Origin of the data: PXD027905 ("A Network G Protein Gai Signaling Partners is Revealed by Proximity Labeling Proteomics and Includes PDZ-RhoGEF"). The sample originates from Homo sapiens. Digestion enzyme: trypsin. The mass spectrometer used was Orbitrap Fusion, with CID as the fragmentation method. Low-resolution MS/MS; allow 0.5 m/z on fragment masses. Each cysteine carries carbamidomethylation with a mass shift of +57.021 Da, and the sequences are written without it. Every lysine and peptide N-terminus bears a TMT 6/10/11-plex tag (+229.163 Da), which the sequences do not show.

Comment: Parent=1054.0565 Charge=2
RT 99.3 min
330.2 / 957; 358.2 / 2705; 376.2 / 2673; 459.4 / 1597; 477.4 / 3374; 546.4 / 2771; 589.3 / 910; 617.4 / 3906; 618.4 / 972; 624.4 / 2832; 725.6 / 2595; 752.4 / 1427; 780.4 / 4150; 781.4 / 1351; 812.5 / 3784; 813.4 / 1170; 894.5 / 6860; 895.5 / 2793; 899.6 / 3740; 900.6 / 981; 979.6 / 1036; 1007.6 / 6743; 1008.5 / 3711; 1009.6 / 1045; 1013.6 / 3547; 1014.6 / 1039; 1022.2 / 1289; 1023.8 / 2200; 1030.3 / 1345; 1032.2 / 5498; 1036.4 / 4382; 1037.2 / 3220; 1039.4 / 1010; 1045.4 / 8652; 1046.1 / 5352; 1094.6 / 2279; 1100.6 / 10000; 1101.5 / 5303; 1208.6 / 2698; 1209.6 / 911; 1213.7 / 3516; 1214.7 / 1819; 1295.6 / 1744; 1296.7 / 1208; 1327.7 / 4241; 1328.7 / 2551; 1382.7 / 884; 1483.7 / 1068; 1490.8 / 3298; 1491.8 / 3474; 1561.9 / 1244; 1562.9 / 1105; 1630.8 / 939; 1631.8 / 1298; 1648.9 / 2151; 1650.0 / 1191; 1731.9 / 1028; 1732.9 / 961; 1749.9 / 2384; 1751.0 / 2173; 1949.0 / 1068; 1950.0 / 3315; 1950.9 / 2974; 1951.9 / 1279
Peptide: QTSAYNISNSSTFTK (confidence 99%)
PTMs: only the fixed ones
Molecular formula: C86[13C]8H149N21[15N]2O31
Theoretical neutral mass: 2106.0999 Da
Mass error: -0.7 ppm
Matched intensity: 79%
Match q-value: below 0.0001
Species: Homo sapiens
Observed mass: 2106.098 Da
Order not shown by the fragments: none
Peak identities:
ion	m/z
a1	330.2
b1	358.2
y1	376.2
b2 or y2-H2O	459.4
y2	477.4
b3	546.4
a4	589.3
b4	617.4
b4 M+1	618.4
y3	624.4
y4	725.6
a5	752.4
b5	780.4
b5 M+1	781.4
y5	812.5
y5 M+1	813.4
b6	894.5
b6 M+1	895.5
y6	899.6
y6 M+1	900.6
a7	979.6
b7	1007.6
b7 M+1	1008.5
y7	1013.6
y7 M+1	1014.6
p-H2O^2+	1045.4
b8	1094.6
y8	1100.6
y8 M+1	1101.5
b9	1208.6
b9 M+1	1209.6
y9	1213.7
y9 M+1	1214.7
b10	1295.6
b10 M+1	1296.7
y10	1327.7
y10 M+1	1328.7
b11	1382.7
b12	1483.7
y11	1490.8
y11 M+1	1491.8
y12	1561.9
y12 M+1	1562.9
b13	1630.8
y13-NH3	1631.8
y13	1648.9
y13 M+1	1650.0
b14	1731.9
y14	1749.9
y14 M+1	1751.0